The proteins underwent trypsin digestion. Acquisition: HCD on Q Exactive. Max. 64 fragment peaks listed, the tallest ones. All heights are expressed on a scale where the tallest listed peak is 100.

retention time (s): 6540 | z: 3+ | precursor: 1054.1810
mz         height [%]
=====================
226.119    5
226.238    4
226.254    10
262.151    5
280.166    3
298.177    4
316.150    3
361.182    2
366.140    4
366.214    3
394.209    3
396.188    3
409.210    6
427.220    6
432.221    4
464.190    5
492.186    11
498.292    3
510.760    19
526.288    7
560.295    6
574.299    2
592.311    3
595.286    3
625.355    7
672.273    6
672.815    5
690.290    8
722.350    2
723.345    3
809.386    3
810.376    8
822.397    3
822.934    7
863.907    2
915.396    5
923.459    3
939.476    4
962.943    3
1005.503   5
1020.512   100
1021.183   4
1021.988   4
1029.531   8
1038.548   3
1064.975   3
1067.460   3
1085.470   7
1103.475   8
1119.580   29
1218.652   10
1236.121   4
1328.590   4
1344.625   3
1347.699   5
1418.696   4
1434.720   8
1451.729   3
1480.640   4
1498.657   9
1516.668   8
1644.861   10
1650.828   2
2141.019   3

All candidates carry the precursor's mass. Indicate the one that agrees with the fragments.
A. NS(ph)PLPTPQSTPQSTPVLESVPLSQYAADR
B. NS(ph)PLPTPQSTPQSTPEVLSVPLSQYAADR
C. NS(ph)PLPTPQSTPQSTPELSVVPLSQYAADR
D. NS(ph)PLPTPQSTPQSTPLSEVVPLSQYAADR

NS(ph)PLPTPQSTPQSTPLSEVVPLSQYAADR, option D. The number of matched b and y ions is 21 for A, 21 for B, 22 for C and 24 for D.

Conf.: 99%
Fragment ions: 1020.512 y9 | 1119.580 y10 | 510.760 y9(2+) | 492.186 b4 | 1644.861 y15 | 1218.652 y11 | 1498.657 b14-H2O | 810.376 y7 | 1103.475 b10 | 690.290 b6 | 1029.531 y19(2+) | 1516.668 b14 | 1434.720 y13 | 1085.470 b10-H2O | 822.934 y15(2+) | 625.355 int(PLSEVV) | 526.288 int(PLSEV) | 427.220 int(PLSE) | 672.273 b6-H2O | 560.295 y10(2+) | 1005.503 b10-H3PO4 | 464.190 a4 | 1347.699 y12 | 226.119 int(PQ) | 915.396 b8 | 1236.121 y23(2+) | 1418.696 b14-H3PO4 | 1328.590 b12 | 432.221 y4 | 298.177 int(PLS) | 394.209 b4-H3PO4 | 592.311 b6-H3PO4 | 280.166 int(PLS-H2O) | 923.459 y8 | 2141.019 b20 | 316.150 int(SEV) | 723.345 y6 | 595.286 y5 | 361.182 y3